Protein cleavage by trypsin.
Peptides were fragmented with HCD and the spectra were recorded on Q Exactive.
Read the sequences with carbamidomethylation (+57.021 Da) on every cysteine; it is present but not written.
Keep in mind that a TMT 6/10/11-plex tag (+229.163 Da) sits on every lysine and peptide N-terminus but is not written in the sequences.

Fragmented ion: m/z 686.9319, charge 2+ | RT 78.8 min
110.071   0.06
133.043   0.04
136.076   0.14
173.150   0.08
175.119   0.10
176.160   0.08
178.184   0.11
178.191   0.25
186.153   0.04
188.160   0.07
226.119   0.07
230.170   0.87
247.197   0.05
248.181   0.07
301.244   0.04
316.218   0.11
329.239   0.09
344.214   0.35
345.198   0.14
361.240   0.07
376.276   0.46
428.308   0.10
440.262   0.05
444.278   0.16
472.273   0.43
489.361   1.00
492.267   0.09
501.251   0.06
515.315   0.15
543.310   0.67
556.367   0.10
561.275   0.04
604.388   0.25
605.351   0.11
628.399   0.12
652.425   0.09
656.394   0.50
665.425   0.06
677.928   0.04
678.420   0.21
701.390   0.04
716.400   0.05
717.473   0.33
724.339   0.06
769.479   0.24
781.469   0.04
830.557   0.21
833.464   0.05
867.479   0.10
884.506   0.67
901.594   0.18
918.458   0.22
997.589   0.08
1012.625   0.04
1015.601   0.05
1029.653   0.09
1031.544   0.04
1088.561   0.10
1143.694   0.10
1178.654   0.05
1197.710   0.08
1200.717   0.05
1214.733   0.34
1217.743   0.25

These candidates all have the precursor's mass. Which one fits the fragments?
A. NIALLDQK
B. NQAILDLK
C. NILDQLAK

B, NQAILDLK. The matched b and y ions number 4 for A, 14 for B and 4 for C.

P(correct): 0.99
Peak annotations:
| m/z | ion |
|---|---|
| 489.36 | y2 |
| 230.17 | intact tag |
| 884.51 | b6 |
| 543.31 | b3 |
| 656.39 | b4 |
| 376.28 | y1 |
| 472.27 | b2 |
| 344.21 | b1 |
| 717.47 | y4 |
| 604.39 | y3 |
| 769.48 | b5 |
| 830.56 | y5 |
| 678.42 | prec-NH3²⁺ |
| 901.59 | y6 |
| 444.28 | a2 |
| 515.32 | a3 |
| 628.40 | a4 |
| 316.22 | a1 |
| 867.48 | b6-NH3 |
| 1029.65 | y7 |
| 997.59 | b7 |
| 1012.63 | y7-NH3 |
| 677.93 | prec-H2O²⁺ |